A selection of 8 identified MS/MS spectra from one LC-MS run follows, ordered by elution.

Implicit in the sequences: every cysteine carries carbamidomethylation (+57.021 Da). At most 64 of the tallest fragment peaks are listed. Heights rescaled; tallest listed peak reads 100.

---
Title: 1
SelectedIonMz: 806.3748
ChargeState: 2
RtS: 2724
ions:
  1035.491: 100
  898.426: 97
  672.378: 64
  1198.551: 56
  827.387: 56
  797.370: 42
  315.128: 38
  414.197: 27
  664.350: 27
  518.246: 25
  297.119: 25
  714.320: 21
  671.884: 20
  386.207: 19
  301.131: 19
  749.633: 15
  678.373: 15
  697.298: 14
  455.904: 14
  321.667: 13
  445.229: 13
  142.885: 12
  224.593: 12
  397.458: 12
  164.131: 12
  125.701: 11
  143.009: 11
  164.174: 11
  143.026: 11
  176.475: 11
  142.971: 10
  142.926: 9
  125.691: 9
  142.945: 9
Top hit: EANVYHASTANGESR(+6) (0.90)
Modified residues: a heavy SILAC label on R15
What each peak is:
827.387 → y8
898.426 → y9
1035.491 → y10
518.246 → y10^2
1198.551 → y11
315.128 → b3
414.197 → b4
714.320 → b6
297.119 → b3-H2O
697.298 → b6-NH3
797.370 → p-H2O^2

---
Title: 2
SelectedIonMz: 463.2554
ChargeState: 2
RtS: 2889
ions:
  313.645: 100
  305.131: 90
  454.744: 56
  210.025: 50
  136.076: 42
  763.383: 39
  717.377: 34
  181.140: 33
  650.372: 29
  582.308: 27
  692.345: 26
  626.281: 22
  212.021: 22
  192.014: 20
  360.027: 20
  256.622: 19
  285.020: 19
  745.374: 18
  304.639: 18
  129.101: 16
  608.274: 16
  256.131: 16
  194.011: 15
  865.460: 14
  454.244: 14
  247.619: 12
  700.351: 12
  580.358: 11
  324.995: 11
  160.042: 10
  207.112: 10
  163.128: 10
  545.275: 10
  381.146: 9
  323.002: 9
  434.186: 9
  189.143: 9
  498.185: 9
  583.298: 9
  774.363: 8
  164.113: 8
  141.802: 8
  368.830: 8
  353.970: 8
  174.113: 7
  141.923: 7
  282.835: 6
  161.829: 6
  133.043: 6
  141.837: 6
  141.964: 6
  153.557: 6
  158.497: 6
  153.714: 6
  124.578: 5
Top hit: R(+6)AFGSGYR(+6) (0.99)
Modified residues: a heavy SILAC label on R1 and a heavy SILAC label on R8
What each peak is:
181.140 → y1
545.275 → y5
692.345 → y6
763.383 → y7
582.308 → b6
745.374 → b7
163.128 → y1-H2O
164.113 → y1-NH3
717.377 → a7
454.744 → p-NH3^2
136.076 → imm(Y)

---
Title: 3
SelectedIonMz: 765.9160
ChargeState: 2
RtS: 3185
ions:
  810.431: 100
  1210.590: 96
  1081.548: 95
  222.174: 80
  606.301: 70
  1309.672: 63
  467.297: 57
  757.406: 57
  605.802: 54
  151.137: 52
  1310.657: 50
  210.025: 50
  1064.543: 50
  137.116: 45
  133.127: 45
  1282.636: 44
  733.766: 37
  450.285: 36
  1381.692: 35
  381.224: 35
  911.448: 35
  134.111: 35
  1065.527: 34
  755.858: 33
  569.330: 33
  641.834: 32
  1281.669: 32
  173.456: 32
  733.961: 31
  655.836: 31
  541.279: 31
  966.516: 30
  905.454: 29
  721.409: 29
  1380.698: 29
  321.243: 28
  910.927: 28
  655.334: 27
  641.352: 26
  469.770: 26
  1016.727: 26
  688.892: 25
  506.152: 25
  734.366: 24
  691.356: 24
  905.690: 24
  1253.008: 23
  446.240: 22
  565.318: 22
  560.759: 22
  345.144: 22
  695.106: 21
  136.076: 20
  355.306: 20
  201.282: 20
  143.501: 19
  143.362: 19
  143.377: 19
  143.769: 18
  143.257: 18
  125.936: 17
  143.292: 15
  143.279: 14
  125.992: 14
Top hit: R(+6)K(+4)GDEVDGVDEVAK(+4) (0.99)
Modified residues: a heavy SILAC label on R1, a SILAC label on K2 and a SILAC label on K14
What each peak is:
151.137 → y1
222.174 → y2
321.243 → y3
450.285 → y4
565.318 → y5
721.409 → y7
1064.543 → y10
467.297 → b4
810.431 → b7
966.516 → b9
1081.548 → b10
541.279 → b10^2
1210.590 → b11
605.802 → b11^2
1309.672 → b12
655.334 → b12^2
1380.698 → b13
133.127 → y1-H2O
134.111 → y1-NH3
1281.669 → a12
757.406 → p-NH3^2
606.301 → b11^2 13C
655.836 → b12^2 13C
1381.692 → b13 13C

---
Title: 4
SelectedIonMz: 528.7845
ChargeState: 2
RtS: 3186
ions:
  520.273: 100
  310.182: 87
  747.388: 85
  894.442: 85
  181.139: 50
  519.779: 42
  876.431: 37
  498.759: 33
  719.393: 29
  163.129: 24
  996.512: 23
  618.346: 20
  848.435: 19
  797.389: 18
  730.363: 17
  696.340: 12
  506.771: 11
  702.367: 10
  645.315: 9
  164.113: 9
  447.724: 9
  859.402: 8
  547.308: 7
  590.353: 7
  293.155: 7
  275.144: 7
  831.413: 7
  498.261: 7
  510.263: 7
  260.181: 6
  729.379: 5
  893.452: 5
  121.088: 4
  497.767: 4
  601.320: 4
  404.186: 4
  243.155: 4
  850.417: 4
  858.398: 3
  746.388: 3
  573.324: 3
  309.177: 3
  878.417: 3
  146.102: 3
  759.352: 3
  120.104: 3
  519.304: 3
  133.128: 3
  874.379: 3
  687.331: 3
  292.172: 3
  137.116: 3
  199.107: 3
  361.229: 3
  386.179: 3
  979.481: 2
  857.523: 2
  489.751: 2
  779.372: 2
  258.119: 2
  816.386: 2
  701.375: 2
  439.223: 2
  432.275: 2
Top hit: R(+6)PTWAEER(+6) (0.99)
Modified residues: a heavy SILAC label on R1 and a heavy SILAC label on R8
What each peak is:
181.139 → y1
310.182 → y2
439.223 → y3
510.263 → y4
696.340 → y5
797.389 → y6
894.442 → y7
447.724 → y7^2
260.181 → b2
361.229 → b3
547.308 → b4
618.346 → b5
747.388 → b6
876.431 → b7
163.129 → y1-H2O
164.113 → y1-NH3
292.172 → y2-H2O
293.155 → y2-NH3
779.372 → y6-H2O
243.155 → b2-NH3
601.320 → b5-NH3
729.379 → b6-H2O
730.363 → b6-NH3
859.402 → b7-NH3
590.353 → a5
719.393 → a6
848.435 → a7
519.779 → p-H2O^2
520.273 → p-NH3^2
199.107 → internal PT

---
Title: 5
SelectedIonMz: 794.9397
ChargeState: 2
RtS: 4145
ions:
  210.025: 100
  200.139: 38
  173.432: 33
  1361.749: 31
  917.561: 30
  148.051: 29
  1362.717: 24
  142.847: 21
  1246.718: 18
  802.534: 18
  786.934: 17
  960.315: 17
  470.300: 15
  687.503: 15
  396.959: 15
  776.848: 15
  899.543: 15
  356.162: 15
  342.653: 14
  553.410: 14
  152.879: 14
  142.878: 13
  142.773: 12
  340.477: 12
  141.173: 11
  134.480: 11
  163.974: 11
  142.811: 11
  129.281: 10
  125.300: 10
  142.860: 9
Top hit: NLDDTIDDEK(+4)LR(+6)K(+4) (0.90)
Modified residues: a SILAC label on K10, a heavy SILAC label on R12 and a SILAC label on K13
What each peak is:
687.503 → y5
802.534 → y6
917.561 → y7
1246.718 → y10
1361.749 → y11
899.543 → y7-H2O
200.139 → a2

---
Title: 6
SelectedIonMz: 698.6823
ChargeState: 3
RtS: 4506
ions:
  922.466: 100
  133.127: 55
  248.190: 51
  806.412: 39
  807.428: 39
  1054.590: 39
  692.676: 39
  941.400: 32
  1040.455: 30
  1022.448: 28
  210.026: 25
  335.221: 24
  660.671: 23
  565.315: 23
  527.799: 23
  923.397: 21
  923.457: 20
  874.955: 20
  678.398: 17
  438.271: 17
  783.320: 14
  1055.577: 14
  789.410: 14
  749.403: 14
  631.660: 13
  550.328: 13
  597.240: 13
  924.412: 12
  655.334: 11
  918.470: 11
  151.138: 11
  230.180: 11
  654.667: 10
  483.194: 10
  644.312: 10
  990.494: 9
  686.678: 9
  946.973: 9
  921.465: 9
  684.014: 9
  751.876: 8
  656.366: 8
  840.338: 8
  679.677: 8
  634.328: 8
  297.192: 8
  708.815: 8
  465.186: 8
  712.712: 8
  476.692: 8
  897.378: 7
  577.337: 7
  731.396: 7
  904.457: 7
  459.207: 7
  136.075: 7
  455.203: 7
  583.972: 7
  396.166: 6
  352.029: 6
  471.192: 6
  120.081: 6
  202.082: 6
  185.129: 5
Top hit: GGSGSHNWGTVK(+4)DELTESPK(+4) (0.99)
Modified residues: a SILAC label on K12 and a SILAC label on K20
What each peak is:
151.138 → y1
248.190 → y2
335.221 → y3
565.315 → y5
678.398 → y6
807.428 → y7
922.466 → y8
1054.590 → y9
527.799 → y9^2
577.337 → y10^2
656.366 → y12^2
749.403 → y13^2
806.412 → y14^2
874.955 → y15^2
918.470 → y16^2
946.973 → y17^2
631.660 → y17^3
990.494 → y18^2
660.671 → y18^3
679.677 → y19^3
202.082 → b3
483.194 → b6
597.240 → b7
783.320 → b8
840.338 → b9
941.400 → b10
471.192 → b10^2
1040.455 → b11
644.312 → b13^2
708.815 → b14^2
133.127 → y1-H2O
230.180 → y2-H2O
904.457 → y8-H2O
465.186 → b6-H2O
1022.448 → b11-H2O
455.203 → a6
692.676 → p-H2O^3
459.207 → internal DELT

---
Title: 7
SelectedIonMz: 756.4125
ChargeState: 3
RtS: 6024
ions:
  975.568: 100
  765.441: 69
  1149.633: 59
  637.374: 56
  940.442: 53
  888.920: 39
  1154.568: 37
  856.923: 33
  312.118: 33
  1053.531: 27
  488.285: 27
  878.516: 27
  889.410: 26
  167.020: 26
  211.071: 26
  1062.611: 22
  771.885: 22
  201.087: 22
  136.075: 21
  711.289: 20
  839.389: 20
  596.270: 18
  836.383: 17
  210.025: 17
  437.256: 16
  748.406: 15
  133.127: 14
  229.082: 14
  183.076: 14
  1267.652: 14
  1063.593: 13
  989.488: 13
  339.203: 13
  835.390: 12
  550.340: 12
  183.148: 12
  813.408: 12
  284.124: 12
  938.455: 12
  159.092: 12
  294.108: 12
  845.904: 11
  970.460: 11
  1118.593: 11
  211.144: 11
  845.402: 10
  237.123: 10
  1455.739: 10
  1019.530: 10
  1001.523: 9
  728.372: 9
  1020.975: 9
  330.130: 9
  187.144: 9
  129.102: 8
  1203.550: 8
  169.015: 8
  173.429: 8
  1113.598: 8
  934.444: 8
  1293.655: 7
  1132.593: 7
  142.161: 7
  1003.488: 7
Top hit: LK(+4)ETIDNNSVSSPLQSLQQR(+6) (0.90)
Modified residues: a SILAC label on K2 and a heavy SILAC label on R20
What each peak is:
437.256 → y3
550.340 → y4
637.374 → y5
878.516 → y7
975.568 → y8
488.285 → y8^2
1149.633 → y10
1019.530 → b9
1118.593 → b10
748.406 → y6-NH3
1001.523 → b9-H2O
339.203 → internal PLQ

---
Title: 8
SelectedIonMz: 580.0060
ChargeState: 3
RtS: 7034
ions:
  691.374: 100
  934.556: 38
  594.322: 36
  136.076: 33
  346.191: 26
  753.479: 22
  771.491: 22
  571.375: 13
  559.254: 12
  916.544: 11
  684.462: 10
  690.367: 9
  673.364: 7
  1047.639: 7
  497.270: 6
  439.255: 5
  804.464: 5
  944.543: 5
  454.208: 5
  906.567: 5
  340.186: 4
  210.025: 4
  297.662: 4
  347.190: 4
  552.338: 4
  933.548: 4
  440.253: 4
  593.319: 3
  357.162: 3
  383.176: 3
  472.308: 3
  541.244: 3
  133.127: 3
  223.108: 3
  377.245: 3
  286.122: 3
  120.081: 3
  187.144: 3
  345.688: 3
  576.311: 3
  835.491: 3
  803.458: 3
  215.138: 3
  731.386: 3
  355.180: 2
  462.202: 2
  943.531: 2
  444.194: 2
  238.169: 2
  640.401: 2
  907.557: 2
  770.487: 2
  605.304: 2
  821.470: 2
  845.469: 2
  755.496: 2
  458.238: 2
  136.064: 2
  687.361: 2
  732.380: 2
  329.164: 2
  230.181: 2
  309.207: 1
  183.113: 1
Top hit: K(+4)PELVISYLPPGMASK(+4) (0.99)
Modified residues: a SILAC label on K1 and a SILAC label on K16
What each peak is:
238.169 → y2
309.207 → y3
440.253 → y4
497.270 → y5
594.322 → y6
297.662 → y6^2
691.374 → y7
346.191 → y7^2
804.464 → y8
230.181 → b2
472.308 → b4
571.375 → b5
684.462 → b6
771.491 → b7
934.556 → b8
1047.639 → b9
133.127 → y1-H2O
576.311 → y6-H2O
673.364 → y7-H2O
753.479 → b7-H2O
377.245 → b7-H2O^2
916.544 → b8-H2O
906.567 → a8
286.122 → internal PGM
340.186 → internal PEL
357.162 → internal PGMA
383.176 → internal PPGM
439.255 → internal PELV
444.194 → internal PGMAS
541.244 → internal PPGMAS
552.338 → internal PELVI
136.076 → imm(Y)

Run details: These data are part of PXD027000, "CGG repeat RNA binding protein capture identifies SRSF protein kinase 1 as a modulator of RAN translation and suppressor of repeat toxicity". The material is from Homo sapiens. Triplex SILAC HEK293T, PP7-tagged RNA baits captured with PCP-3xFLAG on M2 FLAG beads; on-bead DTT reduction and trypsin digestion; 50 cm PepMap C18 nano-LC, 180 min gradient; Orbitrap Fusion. The sample: strain: HEK293T; material: cells; extract: FLAG pull-down of PP7-tagged RNA. Enzyme: trypsin. Instrument: Orbitrap Fusion; fragmentation: HCD.